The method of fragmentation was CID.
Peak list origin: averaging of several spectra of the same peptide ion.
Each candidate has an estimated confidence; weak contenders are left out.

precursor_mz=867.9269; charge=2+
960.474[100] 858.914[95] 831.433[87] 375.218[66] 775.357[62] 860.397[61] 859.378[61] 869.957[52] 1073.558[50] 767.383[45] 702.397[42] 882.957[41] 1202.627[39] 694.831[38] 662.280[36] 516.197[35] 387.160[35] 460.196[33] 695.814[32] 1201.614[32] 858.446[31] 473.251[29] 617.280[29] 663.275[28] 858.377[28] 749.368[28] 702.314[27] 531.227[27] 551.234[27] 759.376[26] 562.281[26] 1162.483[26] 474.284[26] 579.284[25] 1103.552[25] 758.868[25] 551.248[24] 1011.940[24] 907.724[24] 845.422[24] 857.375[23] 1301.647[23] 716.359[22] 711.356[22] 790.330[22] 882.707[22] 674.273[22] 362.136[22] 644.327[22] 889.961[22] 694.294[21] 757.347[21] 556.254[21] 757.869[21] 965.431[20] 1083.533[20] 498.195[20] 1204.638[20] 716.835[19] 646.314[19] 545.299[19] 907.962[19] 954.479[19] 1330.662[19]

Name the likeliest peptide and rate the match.
AMTTEQLEEEVVDLK
Reliability: high

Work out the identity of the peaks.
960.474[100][y8] 858.914[95][precursor-H2O²⁺] 831.433[87][y7] 375.218[66][y3] 775.357[62][b7] 860.397[61][?] 859.378[61][?] 869.957[52][?] 1073.558[50][y9] 767.383[45][?] 702.397[42][y6] 882.957[41][?] 1202.627[39][y10 iso1] 694.831[38][?] 662.280[36][b6] 516.197[35][b5-H2O] 387.160[35][b4-H2O] 460.196[33][int TTEQ] 695.814[32][?] 1201.614[32][y10] 858.446[31][?] 473.251[29][?] 617.280[29][?] 663.275[28][b6 iso1] 858.377[28][?] 749.368[28][?] 702.314[27][?] 531.227[27][?] 551.234[27][?] 759.376[26][?] 562.281[26][?] 1162.483[26][b10] 474.284[26][y4] 579.284[25][?] 1103.552[25][?] 758.868[25][?] 551.248[24][?] 1011.940[24][?] 907.724[24][?] 845.422[24][?] 857.375[23][?] 1301.647[23][?] 716.359[22][y12²⁺] 711.356[22][?] 790.330[22][?] 882.707[22][?] 674.273[22][?] 362.136[22][?] 644.327[22][?] 889.961[22][?] 694.294[21][?] 757.347[21][b7-H2O] 556.254[21][?] 757.869[21][y13-H2O²⁺] 965.431[20][?] 1083.533[20][?] 498.195[20][?] 1204.638[20][?] 716.835[19][?] 646.314[19][?] 545.299[19][?] 907.962[19][?] 954.479[19][?] 1330.662[19][y11]

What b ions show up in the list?
b6, b7 and b10.

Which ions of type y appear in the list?
y3, y4, y6, y7, y8, y9, y10, y11 and y12.

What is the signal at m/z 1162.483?
Peak m/z 1162.483 -> b10: the first 10 residues (AMTTEQLEEE), charge 1+.